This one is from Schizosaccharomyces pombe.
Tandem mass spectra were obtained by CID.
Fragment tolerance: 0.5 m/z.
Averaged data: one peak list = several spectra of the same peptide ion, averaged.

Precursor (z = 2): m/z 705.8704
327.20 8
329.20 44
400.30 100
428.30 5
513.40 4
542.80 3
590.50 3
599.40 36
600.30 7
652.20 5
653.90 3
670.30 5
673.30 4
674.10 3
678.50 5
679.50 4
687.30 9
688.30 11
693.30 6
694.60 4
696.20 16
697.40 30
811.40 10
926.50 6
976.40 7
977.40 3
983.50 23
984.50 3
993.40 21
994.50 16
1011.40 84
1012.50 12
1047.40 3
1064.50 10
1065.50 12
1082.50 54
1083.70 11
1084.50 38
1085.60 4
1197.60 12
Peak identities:
y3 329.20
y4 400.30
y5 513.40
y7 697.40
y9 926.50
y10 983.50
y11 1084.50
y11(2+) 542.80
y12 1197.60
y12(2+) 599.40
b3 327.20
b4 428.30
b10 1011.40
b11 1082.50
b10-H2O 993.40
b11-H2O 1064.50
b11-NH3 1065.50
y8 or b8 811.40
y10 isotope 984.50
b10 isotope 1012.50
b11 isotope 1083.70
y11 isotope 1085.60
Sequence: NVITGDNPSIAPGR (prob. 0.99)
Calculated mass: 1409.7263 Da
Bonds covered: 8 of 13
Protein: Uncharacterized protein C4C5.01 (SPAC4C5.01, O14165)
Taxon: Schizosaccharomyces pombe
Order not fixed by the main ion series: N1-V2, D6-N7, P8-S9, P12-R14